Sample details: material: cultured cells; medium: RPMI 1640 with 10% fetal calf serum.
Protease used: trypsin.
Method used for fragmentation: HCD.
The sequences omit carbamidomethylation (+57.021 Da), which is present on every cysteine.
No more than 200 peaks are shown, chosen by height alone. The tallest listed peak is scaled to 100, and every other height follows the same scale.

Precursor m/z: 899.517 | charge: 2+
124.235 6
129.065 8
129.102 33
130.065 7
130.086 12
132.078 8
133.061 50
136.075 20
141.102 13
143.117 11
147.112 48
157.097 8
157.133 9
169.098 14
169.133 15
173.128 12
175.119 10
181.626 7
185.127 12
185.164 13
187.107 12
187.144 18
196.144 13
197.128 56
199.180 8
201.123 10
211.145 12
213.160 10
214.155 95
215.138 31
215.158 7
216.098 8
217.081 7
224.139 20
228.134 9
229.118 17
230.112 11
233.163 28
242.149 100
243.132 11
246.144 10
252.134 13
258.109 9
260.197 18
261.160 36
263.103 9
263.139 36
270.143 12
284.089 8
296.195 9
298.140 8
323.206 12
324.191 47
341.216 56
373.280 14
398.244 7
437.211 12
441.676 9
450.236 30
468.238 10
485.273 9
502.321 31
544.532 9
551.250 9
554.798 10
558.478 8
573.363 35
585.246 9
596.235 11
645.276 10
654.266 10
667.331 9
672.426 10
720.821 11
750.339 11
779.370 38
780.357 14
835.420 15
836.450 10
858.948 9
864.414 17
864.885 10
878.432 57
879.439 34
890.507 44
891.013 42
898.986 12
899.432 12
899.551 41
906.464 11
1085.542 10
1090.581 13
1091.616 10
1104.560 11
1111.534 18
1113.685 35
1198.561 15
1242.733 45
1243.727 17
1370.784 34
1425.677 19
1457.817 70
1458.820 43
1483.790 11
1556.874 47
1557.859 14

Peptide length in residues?
17 amino acid residues.

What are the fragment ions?
internal-GA 129.07
y1-H2O 129.10
y1-NH3 130.09
y1 147.11
internal-VS-H2O 169.10
internal-LV-CO 185.16
internal-VS 187.11
internal-TL-CO 187.14
internal-TL-H2O 197.13
internal-LV 213.16
a2 214.16
internal-TL 215.14
a2 iso1 215.16
internal-SGA 216.10
b2-H2O 224.14
internal-LN 228.13
b2 242.15
internal-EI 243.13
internal-GAE 258.11
y2 260.20
b3-H2O 323.21
b3-NH3 324.19
b3 341.22
y3 373.28
b5-NH3 468.24
b5 485.27
y4 502.32
y5 573.36
b7-H2O 667.33
y6 672.43
precursor-H2O++ 890.51
precursor-H2O++ iso1 891.01
y10 1113.69
y11 1242.73
y11 iso1 1243.73
y13 1370.78
y14 1457.82
y14 iso1 1458.82
y15 1556.87

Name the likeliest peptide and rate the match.
QLVSGAETLNLVAEILK (high)

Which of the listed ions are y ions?
y1, y2, y3, y4, y5, y6, y10, y11, y13, y14 and y15.

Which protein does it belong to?
Endosome-associated-trafficking regulator 1 (ENTR1, Q96C92), residues 404 to 420.